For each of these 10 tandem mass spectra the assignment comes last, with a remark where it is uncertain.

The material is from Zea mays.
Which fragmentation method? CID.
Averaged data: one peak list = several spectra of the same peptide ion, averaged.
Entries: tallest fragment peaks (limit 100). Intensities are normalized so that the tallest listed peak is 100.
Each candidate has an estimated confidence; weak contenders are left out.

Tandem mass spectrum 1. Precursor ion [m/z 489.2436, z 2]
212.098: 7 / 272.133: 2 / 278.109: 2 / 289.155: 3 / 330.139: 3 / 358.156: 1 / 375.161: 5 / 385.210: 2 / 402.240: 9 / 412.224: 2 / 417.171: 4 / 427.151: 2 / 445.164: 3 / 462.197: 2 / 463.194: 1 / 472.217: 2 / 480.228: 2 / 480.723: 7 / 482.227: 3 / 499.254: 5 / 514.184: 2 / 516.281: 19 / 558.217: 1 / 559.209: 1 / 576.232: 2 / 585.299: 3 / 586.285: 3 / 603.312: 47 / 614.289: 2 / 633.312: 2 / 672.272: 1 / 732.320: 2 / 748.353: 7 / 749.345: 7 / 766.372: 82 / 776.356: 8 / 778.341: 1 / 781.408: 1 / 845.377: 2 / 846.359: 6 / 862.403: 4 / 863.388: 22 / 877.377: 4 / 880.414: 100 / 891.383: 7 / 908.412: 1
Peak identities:
| m/z | ion |
|---|---|
| 289.16 | y2 +NR |
| 402.24 | y3 +L |
| 516.28 | y4 +N |
| 603.31 | y5 +S |
| 766.37 | y6 +Y |
| 880.41 | y7 +N |
| 212.10 | b2 +PN |
| 375.16 | b3 +Y |
| 576.23 | b5 +SN |
| 272.13 | y2-NH3 |
| 385.21 | y3-NH3 |
| 499.25 | y4-NH3 |
| 585.30 | y5-H2O |
| 586.29 | y5-NH3 |
| 749.35 | y6-NH3 |
| 862.40 | y7-H2O |
| 863.39 | y7-NH3 |
| 445.16 | b4-NH3 |
| 558.22 | b5-H2O |
| 559.21 | b5-NH3 |
| 480.23 | precursor-H2O^2 |
| 480.72 | precursor-NH3^2 |
| 278.11 | internal NY |
Peptide: PNYSNLNR
Estimated confidence: 0.99
Competing matches: none
Modified residues: none
Calculated monoisotopic mass: 976.4726 Da

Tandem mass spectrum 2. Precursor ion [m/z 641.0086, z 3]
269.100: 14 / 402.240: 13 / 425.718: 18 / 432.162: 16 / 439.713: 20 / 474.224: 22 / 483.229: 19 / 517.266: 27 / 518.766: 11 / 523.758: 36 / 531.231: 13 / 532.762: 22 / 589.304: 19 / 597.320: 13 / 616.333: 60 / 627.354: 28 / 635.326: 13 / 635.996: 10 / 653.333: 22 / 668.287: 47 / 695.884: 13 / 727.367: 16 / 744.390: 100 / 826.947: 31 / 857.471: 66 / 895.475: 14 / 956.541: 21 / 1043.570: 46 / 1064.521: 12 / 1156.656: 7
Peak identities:
| m/z | ion |
|---|---|
| 402.24 | y3 +NLR |
| 517.27 | y4 +D |
| 616.33 | y5 +V |
| 744.39 | y6 +Q |
| 857.47 | y7 +I |
| 956.54 | y8 +V |
| 1043.57 | y9 +S |
| 1156.66 | y10 +L |
| 627.35 | y11^2 +P |
| 695.88 | y12^2 +H |
| 826.95 | y14^2 +YV |
| 895.48 | y15^2 +H |
| 597.32 | y15^3 |
| 269.10 | b2 +MH |
| 432.16 | b3 +Y |
| 531.23 | b4 +V |
| 668.29 | b5 +H |
| 439.71 | b7^2 +PL |
| 483.23 | b8^2 +S |
| 1064.52 | b9 +V |
| 532.76 | b9^2 |
| 589.30 | b10^2 +I |
| 653.33 | b11^2 +Q |
| 727.37 | y6-NH3 |
| 474.22 | b8-H2O^2 |
| 523.76 | b9-H2O^2 |
| 635.33 | precursor-NH3^3 |
Peptide: MHYVHPLSVIQVDNLR
Estimated confidence: 0.99
Competing matches: none
Modified residues: none
Calculated monoisotopic mass: 1920.0040 Da

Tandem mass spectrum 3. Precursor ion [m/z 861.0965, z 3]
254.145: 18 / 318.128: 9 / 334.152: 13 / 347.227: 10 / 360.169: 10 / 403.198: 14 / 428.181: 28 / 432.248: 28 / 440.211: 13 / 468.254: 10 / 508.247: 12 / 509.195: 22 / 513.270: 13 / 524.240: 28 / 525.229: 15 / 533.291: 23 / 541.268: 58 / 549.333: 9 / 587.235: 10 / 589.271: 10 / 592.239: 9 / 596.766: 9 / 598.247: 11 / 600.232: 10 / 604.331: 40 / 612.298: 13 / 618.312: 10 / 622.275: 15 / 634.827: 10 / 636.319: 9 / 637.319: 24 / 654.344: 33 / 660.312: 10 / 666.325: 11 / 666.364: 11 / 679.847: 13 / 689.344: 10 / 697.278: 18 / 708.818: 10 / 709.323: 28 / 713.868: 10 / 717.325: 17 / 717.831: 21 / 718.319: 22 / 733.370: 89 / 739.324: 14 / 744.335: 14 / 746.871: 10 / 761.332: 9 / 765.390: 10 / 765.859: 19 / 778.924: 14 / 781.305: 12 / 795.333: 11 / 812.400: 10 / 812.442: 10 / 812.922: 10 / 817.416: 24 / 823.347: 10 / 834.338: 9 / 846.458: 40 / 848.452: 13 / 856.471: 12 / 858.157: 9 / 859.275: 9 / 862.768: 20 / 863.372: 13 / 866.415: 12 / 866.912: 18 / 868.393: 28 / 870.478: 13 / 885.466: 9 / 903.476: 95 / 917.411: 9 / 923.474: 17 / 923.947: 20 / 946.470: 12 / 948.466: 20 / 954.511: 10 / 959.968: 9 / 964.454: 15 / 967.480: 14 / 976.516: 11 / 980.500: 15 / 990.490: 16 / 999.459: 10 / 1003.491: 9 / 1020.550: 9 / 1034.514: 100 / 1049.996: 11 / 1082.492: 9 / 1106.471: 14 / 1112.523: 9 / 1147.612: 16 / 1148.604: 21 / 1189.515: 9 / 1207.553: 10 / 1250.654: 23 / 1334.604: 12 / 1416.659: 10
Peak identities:
| m/z | ion |
|---|---|
| 432.25 | y4 |
| 533.29 | y5 +T |
| 604.33 | y6 +A |
| 733.37 | y7 +E |
| 846.46 | y8 +I |
| 903.48 | y9 +G |
| 1034.51 | y10 +M |
| 1147.61 | y11 +I |
| 964.45 | y17^2 |
| 428.18 | b5 |
| 541.27 | b6 +I |
| 654.34 | b7 +L |
| 817.42 | b8 +Y |
| 946.47 | b9 +E |
| 1106.47 | b10 +C[Carbamidomethyl] |
| 885.47 | y9-H2O |
| 679.85 | y13-H2O^2 |
| 524.24 | b6-NH3 |
| 636.32 | b7-H2O |
| 637.32 | b7-NH3 |
| 1416.66 | b13-H2O |
| 513.27 | a6 |
| 403.20 | internal TIMG |
| 1148.60 | y11 isotope |
Peptide: NAGNAILYEC[Carbamidomethyl]VQTIMGIEATSGLR
Estimated confidence: 0.99
Competing matches: none
Modified residues: carbamidomethylation on C10
Calculated monoisotopic mass: 2580.2676 Da

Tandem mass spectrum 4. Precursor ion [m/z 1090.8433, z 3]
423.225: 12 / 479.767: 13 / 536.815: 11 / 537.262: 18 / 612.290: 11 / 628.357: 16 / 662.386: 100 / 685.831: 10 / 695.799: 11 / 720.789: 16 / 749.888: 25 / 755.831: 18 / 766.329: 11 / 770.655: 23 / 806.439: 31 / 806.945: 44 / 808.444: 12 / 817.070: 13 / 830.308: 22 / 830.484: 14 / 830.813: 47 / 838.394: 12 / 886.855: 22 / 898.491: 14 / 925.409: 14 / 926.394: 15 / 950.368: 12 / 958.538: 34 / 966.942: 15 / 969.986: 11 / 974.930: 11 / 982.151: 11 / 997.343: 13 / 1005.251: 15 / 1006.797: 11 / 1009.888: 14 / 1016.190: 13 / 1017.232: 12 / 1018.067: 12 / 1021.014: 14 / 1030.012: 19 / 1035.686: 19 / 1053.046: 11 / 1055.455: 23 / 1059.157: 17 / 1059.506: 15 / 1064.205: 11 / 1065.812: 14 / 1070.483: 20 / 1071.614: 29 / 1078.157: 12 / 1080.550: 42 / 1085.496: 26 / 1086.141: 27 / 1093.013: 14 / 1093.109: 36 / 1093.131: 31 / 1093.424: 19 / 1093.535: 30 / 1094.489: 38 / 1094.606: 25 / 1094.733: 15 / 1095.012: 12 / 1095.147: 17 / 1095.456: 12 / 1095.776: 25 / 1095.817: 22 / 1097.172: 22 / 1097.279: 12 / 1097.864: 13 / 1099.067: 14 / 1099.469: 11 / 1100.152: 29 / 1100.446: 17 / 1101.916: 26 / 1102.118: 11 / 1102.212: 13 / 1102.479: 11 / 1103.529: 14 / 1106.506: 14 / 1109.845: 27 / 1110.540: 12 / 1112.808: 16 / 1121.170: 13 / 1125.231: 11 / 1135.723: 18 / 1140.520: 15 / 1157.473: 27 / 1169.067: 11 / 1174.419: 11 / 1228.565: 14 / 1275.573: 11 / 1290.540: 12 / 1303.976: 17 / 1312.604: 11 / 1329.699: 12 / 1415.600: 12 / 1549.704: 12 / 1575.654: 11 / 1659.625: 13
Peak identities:
| m/z | ion |
|---|---|
| 537.26 | y4 |
| 838.39 | y7 +DGE |
| 925.41 | y8 +S |
| 1659.63 | y14 |
| 830.31 | y14^2 |
| 886.86 | y15^2 +L |
| 1100.45 | y20^2 |
| 662.39 | b6 |
| 830.48 | b8 +PA |
| 958.54 | b9 +Q |
| 479.77 | b9^2 |
| 1071.61 | b10 +L |
| 628.36 | b12^2 +PS |
| 749.89 | b15^2 +GAD |
| 806.44 | b16^2 +L |
| 898.49 | b18^2 +PS |
| 1093.54 | b21^2 +C[Carbamidomethyl]TE |
| 969.99 | b19-NH3^2 |
| 806.95 | b16^2 isotope |
Peptide: LHNLALPAQLPSGADLPSC[Carbamidomethyl]TEC[Carbamidomethyl]SDGESQFR
Estimated confidence: 0.90
Competing matches: none
Modified residues: carbamidomethylation on C19 and carbamidomethylation on C22
Calculated monoisotopic mass: 3269.5081 Da

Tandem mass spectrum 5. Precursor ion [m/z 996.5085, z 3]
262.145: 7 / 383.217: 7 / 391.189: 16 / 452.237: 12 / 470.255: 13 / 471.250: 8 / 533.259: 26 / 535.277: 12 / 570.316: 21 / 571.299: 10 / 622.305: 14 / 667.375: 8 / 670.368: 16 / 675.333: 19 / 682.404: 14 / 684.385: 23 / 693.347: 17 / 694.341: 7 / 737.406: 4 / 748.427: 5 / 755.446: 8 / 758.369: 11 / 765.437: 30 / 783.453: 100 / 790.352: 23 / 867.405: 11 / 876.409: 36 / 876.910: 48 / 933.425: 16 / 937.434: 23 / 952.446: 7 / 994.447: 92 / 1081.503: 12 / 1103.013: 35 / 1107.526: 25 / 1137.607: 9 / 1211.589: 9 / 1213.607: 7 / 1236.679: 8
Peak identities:
| m/z | ion |
|---|---|
| 262.15 | y2 +SR |
| 391.19 | y3 +E |
| 533.26 | y5 +AA |
| 675.33 | y7 +AA |
| 790.35 | y8 +D |
| 937.43 | y9 +F |
| 994.45 | y10 +G |
| 1107.53 | y11 +L |
| 876.41 | y19^2 |
| 1103.01 | y24^2 |
| 383.22 | b4 |
| 470.26 | b5 +S |
| 571.30 | b6 +T |
| 684.39 | b7 +L |
| 783.45 | b8 +V |
| 1137.61 | b12 |
| 1236.68 | b13 +V |
| 867.41 | y19-H2O^2 |
| 452.24 | b5-H2O |
| 765.44 | b8-H2O |
| 755.45 | a8 |
| 471.25 | b5 isotope |
| 876.91 | y19^2 isotope |
Peptide: LTPASTLVPAADVPAAGGGSFLGFDAAAAESR
Estimated confidence: 0.90
Competing matches: none
Modified residues: none
Calculated monoisotopic mass: 2986.5036 Da

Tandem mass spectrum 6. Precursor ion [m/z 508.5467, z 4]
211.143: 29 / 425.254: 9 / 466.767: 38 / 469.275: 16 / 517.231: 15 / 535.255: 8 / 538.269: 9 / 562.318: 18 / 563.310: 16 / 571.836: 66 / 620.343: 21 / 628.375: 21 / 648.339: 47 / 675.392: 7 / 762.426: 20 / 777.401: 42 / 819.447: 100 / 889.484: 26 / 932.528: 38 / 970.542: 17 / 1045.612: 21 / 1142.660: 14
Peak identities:
| m/z | ion |
|---|---|
| 425.25 | y3 +HLR |
| 562.32 | y4 +H |
| 675.39 | y5 +I |
| 762.43 | y6 +S |
| 819.45 | y7 +G |
| 932.53 | y8 +I |
| 466.77 | y8^2 |
| 1045.61 | y9 +I |
| 1142.66 | y10 +P |
| 571.84 | y10^2 |
| 628.38 | y11^2 +L |
| 211.14 | b2 +LP |
| 648.34 | b6 |
| 889.48 | b8 +QL |
| 620.34 | a6 |
| 535.26 | internal PPGPW |
Peptide: LPPGPWQLPIIGSIHHLR
Estimated confidence: 0.99
Competing matches: none
Modified residues: none
Calculated monoisotopic mass: 2030.1578 Da

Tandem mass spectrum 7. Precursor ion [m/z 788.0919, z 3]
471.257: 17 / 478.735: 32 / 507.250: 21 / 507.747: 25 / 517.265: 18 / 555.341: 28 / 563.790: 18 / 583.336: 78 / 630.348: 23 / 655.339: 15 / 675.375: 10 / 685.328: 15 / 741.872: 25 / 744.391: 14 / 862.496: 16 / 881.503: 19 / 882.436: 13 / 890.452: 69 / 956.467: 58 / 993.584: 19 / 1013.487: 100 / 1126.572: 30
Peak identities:
| m/z | ion |
|---|---|
| 517.27 | y4 |
| 630.35 | y5 +L |
| 744.39 | y6 +N |
| 956.47 | y8 +PD |
| 478.74 | y8^2 |
| 1013.49 | y9 +G |
| 507.25 | y9^2 |
| 1126.57 | y10 +L |
| 563.79 | y10^2 |
| 685.33 | y12^2 +N[Deamidated]Q |
| 741.87 | y13^2 +I |
| 890.45 | y16^2 +PSI |
| 583.34 | b5 |
| 993.58 | b9 |
| 862.50 | b8-H2O |
| 555.34 | a5 |
| 507.75 | y9^2 isotope |
Peptide: LQDLLPSIIN[Deamidated]QLGPDNLDNLR
Estimated confidence: 0.60
Competing matches: LQDLLPSIINQ[Deamidated]LGPDNLDNLR 0.30

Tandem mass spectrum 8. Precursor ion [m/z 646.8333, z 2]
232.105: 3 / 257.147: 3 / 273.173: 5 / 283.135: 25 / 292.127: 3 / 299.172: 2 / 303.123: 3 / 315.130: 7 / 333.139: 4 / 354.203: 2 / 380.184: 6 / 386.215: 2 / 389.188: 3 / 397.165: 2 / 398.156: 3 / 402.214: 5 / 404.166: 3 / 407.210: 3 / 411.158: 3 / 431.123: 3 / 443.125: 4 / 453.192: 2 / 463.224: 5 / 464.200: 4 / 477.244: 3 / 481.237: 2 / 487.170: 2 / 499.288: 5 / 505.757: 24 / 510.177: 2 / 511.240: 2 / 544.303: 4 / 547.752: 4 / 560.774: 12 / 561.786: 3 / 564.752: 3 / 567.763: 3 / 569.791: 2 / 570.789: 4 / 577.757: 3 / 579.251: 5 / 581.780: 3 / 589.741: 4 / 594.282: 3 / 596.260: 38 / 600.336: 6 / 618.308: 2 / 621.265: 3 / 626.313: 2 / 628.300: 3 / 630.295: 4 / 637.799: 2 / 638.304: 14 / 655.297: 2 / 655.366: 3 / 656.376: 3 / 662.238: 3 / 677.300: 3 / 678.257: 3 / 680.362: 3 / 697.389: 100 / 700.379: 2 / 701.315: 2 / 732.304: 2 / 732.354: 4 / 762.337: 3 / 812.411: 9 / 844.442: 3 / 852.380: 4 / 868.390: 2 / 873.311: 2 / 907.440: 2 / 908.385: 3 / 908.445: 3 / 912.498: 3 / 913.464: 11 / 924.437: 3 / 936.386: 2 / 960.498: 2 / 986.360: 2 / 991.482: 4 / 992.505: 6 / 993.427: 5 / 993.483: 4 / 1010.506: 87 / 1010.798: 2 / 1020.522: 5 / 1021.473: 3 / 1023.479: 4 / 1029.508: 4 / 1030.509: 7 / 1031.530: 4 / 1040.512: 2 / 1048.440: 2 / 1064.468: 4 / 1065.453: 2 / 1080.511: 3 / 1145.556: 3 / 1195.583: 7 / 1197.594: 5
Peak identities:
| m/z | ion |
|---|---|
| 386.22 | y3 +NPR |
| 499.29 | y4 +L |
| 600.34 | y5 +T |
| 697.39 | y6 +P |
| 812.41 | y7 +D |
| 913.46 | y8 +T |
| 1010.51 | y9 +P |
| 505.76 | y9^2 |
| 569.79 | y10^2 +Q |
| 1195.58 | y11 +G |
| 283.14 | b3 +PGQ |
| 380.18 | b4 +P |
| 481.24 | b5 +T |
| 596.26 | b6 +D |
| 907.44 | b9 +PTL |
| 1021.47 | b10 +N |
| 680.36 | y6-NH3 |
| 992.51 | y9-H2O |
| 993.48 | y9-NH3 |
| 560.77 | y10-H2O^2 |
| 463.22 | b5-H2O |
| 464.20 | b5-NH3 |
| 638.30 | precursor-NH3^2 |
Peptide: PGQPTDPTLNPR
Estimated confidence: 0.99
Competing matches: none
Modified residues: none
Calculated monoisotopic mass: 1291.6521 Da

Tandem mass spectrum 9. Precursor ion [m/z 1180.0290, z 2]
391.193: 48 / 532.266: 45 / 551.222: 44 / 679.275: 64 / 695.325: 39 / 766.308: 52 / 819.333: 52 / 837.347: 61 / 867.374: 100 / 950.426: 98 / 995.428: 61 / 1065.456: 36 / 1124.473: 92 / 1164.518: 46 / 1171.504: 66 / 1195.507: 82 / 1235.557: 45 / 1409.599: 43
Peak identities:
| m/z | ion |
|---|---|
| 532.27 | y4 |
| 695.33 | y5 +Y |
| 867.37 | y7 +GD |
| 995.43 | y8 +Q |
| 1124.47 | y9 +E |
| 1195.51 | y10 +A |
| 1409.60 | y12 +DV |
| 391.19 | b3 +NYL |
| 551.22 | b4 +C[Carbamidomethyl] |
| 679.28 | b5 +Q |
| 766.31 | b6 +S |
| 837.35 | b7 +A |
| 950.43 | b8 +I |
| 1065.46 | b9 +D |
| 1164.52 | b10 +V |
| 1235.56 | b11 +A |
| 819.33 | b7-H2O |
| 1171.50 | precursor-NH3^2 |
Peptide: NYLC[Carbamidomethyl]QSAIDVAEQGDYEEVR
Estimated confidence: 0.99
Competing matches: none
Modified residues: carbamidomethylation on C4
Calculated monoisotopic mass: 2358.0434 Da

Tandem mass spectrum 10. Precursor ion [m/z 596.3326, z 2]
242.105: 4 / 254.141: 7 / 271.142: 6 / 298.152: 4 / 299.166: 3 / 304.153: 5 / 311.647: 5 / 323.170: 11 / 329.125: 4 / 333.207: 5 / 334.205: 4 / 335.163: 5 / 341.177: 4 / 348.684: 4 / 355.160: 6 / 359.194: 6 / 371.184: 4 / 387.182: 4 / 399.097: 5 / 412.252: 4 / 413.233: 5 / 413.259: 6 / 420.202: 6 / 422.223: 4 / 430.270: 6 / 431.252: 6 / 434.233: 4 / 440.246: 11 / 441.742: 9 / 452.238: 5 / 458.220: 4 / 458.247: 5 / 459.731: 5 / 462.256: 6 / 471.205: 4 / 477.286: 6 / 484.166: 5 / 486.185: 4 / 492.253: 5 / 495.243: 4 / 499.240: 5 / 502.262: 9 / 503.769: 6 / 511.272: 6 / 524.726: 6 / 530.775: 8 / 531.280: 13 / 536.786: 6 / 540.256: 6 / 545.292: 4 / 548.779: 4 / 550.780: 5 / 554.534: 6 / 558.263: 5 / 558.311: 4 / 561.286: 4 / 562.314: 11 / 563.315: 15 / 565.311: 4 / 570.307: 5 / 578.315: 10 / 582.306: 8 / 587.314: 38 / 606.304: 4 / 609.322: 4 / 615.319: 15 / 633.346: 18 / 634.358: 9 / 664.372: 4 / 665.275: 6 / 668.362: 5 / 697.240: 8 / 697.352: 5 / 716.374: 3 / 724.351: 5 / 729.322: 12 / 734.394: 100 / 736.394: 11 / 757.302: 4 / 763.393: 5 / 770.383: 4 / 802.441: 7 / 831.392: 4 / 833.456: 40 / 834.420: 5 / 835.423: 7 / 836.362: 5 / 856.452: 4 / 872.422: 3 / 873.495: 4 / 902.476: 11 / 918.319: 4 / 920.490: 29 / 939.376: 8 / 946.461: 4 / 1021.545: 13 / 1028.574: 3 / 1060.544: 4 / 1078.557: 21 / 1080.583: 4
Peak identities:
| m/z | ion |
|---|---|
| 333.21 | y3 +VSK |
| 562.31 | y5 +TQ |
| 633.35 | y6 +A |
| 734.39 | y7 +T |
| 833.46 | y8 +V |
| 920.49 | y9 +S |
| 1021.55 | y10 +T |
| 511.27 | y10^2 |
| 1078.56 | y11 +G |
| 359.19 | b4 |
| 458.25 | b5 +V |
| 545.29 | y5-NH3 |
| 716.37 | y7-H2O |
| 902.48 | y9-H2O |
| 452.24 | y9-NH3^2 |
| 502.26 | y10-H2O^2 |
| 1060.54 | y11-H2O |
| 530.78 | y11-H2O^2 |
| 531.28 | y11-NH3^2 |
| 254.14 | b3-H2O |
| 341.18 | b4-H2O |
| 440.25 | b5-H2O |
| 587.31 | precursor-H2O^2 |
| 634.36 | y6 isotope |
Peptide: LGTSVTATQVSK
Estimated confidence: 0.99
Competing matches: none
Modified residues: none
Calculated monoisotopic mass: 1190.6507 Da